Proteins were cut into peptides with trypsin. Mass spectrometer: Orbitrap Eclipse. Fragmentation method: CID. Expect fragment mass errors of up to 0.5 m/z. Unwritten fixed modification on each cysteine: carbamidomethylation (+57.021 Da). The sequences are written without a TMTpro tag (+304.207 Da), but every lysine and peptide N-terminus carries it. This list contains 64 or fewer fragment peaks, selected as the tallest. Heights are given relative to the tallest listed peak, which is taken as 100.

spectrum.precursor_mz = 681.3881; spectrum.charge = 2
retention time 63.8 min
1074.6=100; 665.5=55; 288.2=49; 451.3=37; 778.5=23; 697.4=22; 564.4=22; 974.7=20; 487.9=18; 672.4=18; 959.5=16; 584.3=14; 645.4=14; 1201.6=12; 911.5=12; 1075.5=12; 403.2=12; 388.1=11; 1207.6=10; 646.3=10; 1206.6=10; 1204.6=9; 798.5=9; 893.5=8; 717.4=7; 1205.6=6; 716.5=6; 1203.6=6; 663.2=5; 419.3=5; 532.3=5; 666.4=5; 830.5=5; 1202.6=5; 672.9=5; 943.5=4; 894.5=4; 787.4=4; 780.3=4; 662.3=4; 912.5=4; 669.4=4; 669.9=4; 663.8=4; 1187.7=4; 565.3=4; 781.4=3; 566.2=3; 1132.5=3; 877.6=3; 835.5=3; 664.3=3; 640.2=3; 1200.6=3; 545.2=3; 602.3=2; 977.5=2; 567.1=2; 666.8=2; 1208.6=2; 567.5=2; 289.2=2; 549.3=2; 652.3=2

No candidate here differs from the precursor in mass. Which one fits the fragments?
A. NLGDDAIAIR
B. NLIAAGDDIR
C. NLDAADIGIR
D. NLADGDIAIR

The answer is NLIAAGDDIR, option B.

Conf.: 99%
Fragment annotation:
288.2  y2
403.2  y3
419.3  b1
532.3  b2
645.4  b3
646.3  y6
672.4  p-H2O++
716.5  b4
717.4  y7
787.4  b5
830.5  y8
943.5  y9
959.5  b7
1074.6  b8
1075.5  b8 isotope
1187.7  b9